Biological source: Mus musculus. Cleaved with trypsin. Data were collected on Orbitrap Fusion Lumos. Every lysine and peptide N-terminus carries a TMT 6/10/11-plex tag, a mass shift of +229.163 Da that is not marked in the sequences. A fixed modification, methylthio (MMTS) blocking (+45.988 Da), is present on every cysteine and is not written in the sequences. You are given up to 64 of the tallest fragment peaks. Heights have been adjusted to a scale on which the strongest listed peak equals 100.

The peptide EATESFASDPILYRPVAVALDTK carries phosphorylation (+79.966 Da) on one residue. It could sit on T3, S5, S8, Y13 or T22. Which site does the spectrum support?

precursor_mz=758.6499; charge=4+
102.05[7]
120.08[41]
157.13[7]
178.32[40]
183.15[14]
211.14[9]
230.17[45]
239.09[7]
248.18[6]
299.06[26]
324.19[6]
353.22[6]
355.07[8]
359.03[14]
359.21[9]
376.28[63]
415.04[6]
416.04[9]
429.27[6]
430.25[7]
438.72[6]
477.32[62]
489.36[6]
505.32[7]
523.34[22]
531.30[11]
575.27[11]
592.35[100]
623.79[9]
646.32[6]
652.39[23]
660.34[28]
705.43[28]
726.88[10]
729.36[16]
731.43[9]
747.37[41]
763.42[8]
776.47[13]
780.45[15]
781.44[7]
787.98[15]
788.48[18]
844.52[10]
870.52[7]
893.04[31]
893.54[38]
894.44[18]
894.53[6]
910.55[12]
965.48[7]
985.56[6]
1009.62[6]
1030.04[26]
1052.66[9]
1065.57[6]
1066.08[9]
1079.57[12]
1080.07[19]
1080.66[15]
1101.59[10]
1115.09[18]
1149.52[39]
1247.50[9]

Judged by b(5) at 747.37, b(6) at 894.44 and b(7) at 965.48, the fit is to S8 and not to S5. Putting the modification on S8 matches b(4) at 660.34, b(5) at 747.37 and b(6) at 894.44; putting it on T3 does not. When tested against y(12)(2+) at 787.98, y(13)(2+) at 844.52 and y(14)(2+) at 893.04, the placement at S8 holds and the placement at Y13 does not. S8 bears the modification, and the peptide is EATESFAS[Phospho]DPILYRPVAVALDTK.

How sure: 0.99
Fragment matches:
mz,ion
376.28,y(1) +K
477.32,y(2) +T
592.35,y(3) +D
705.43,y(4) +L
353.22,y(4)(2+)
776.47,y(5) +A
731.43,y(11)(2+)
787.98,y(12)(2+) +L
844.52,y(13)(2+) +I
893.04,y(14)(2+) +P
359.21,b(1) +E
430.25,b(2) +A
531.30,b(3) +T
660.34,b(4) +E
747.37,b(5) +S
894.44,b(6) +F
965.48,b(7) +A
1247.50,b(9) +S[Phospho]D
429.27,y(6)-H2O(2+)
729.36,b(5)-H2O
1149.52,b(9)-H3PO4
1030.04,b(17)-H3PO4(2+)
1079.57,b(18)-H3PO4(2+)
1115.09,b(19)-H3PO4(2+)
183.15,int. PI-CO
211.14,int. PI
102.05,E immonium
120.08,F immonium
230.17,whole tag
788.48,y(12)(2+) isotope
893.54,y(14)(2+) isotope
1080.07,b(18)-H3PO4(2+) isotope